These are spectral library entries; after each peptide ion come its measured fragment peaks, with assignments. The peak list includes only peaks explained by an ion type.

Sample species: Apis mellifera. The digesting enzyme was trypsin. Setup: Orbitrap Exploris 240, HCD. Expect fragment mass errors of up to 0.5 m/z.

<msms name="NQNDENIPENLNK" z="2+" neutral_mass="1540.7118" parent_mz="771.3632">
<x>129.23 147.17 226.17 243.24 261.24 340.21 357.31 374.28 454.24 472.33 488.32 617.43 696.40 697.43 714.49 827.52 828.42 941.70 1299.76</x>
<h>16 14 37 30 22 12 12 9 25 9 20 9 9 24 100 8 7 6 8</h>
<label>"y1-18" "y1" "b2-17" "b2" "y2" "b3-17" "b3 or y3-17" "y3" "b4-18" "b4" "y4" "y5" "y6-18" "y6-17 or b6-18" "y6" "y7" "b7" "y8" "y11"</label>
</msms>
Probability: 99%

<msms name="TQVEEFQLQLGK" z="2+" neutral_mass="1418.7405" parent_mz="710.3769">
<x>120.10 129.14 147.18 204.20 230.18 312.24 317.26 329.17 428.26 440.27 445.22 1190.82</x>
<h>52 28 26 28 100 28 26 24 19 27 17 13</h>
<label>"imm F" "y1-18" "y1" "y2" "b2" "b3-17" "y3" "b3" "y4-17" "b4-18" "y4" "y10"</label>
</msms>
Probability: 99%

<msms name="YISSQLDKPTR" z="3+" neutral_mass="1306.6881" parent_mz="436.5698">
<x>136.12 157.18 175.21 249.27 355.20 373.26 374.35 501.35 502.34 616.43 617.39 729.45 730.49</x>
<h>100 11 27 21 4 19 4 22 8 17 4 8 5</h>
<label>"imm Y" "y1-18" "y1" "a2" "y3-18" "y3" "y3 M+1" "y4" "y4 M+1" "y5" "y5 M+1" "y6" "y6 M+1"</label>
</msms>
Probability: 99%

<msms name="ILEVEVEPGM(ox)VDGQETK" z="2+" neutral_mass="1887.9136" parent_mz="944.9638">
<x>147.24 199.24 227.21 231.14 248.28 328.26 356.20 357.27 427.34 455.27 539.34 562.37 563.26 584.35 677.35 1077.56 1078.58 1206.67</x>
<h>17 85 100 24 15 24 69 13 15 20 13 54 13 23 27 74 26 16</h>
<label>"y1" "a2" "b2" "y2-17" "y2" "a3" "b3" "b3 M+1" "a4" "b4" "y10^2+" "y5" "y5 M+1" "b5" "y6" "y10" "y10 M+1" "y11"</label>
</msms>
Probability: 98%

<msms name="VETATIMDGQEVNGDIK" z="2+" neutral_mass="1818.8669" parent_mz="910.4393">
<x>147.16 201.20 229.17 260.23 312.24 330.24 357.25 383.27 401.21 414.28 432.26 480.35 484.25 502.26 529.29 546.33 547.24 597.37 645.40 646.36 774.46 959.56 960.60 1074.65 1075.62 1205.68 1206.67 1318.77 1419.84</x>
<h>28 86 100 54 69 55 14 33 17 16 47 15 56 18 27 76 27 18 49 15 25 60 23 61 37 91 46 31 20</h>
<label>"y1" "a2" "b2" "y2" "b3-18" "b3" "y3-18" "b4-18" "b4" "y4-18" "y4" "y9^2+" "b5-18" "b5" "y5-17" "y5" "y5 M+1" "b6-18" "y6" "y6 M+1" "y7" "y9" "y9 M+1" "y10" "y10 M+1" "y11" "y11 M+1" "y12" "y13"</label>
</msms>
Probability: 99%